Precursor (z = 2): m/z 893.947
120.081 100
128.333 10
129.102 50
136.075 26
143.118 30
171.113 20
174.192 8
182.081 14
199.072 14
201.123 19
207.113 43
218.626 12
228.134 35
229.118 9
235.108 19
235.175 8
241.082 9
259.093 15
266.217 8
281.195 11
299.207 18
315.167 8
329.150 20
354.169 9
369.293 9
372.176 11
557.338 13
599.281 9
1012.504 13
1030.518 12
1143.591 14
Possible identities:
* GLGVSSANKESIVESFY (90%)
PTMs: none
Intensity explained: 63%
Cleavages seen: 6 of 16
From protein: Eukaryotic translation initiation factor 6 (TIF6, A0AAN5YUL0)
Protein positions: 231-247
Peak assignments:
120.081 100 immonium F
128.333 10 unassigned
129.102 50 unassigned
136.075 26 immonium Y
143.118 30 a2
171.113 20 b2
174.192 8 unassigned
182.081 14 y1
199.072 14 unassigned
201.123 19 internal SI
207.113 43 internal SF-CO
218.626 12 unassigned
228.134 35 b3
229.118 9 internal VE
235.108 19 internal SF
235.175 8 unassigned
241.082 9 unassigned
259.093 15 unassigned
266.217 8 unassigned
281.195 11 unassigned
299.207 18 unassigned
315.167 8 unassigned
329.150 20 y2
354.169 9 unassigned
369.293 9 unassigned
372.176 11 unassigned
557.338 13 unassigned
599.281 9 unassigned
1012.504 13 b11-H2O
1030.518 12 b11
1143.591 14 b12

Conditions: Sample details: material: conidial surface peptides (trypsin shaving); medium: potato dextrose agar. Proteolysis: trypsin. The experiment used Q Exactive HF as its mass spectrometer.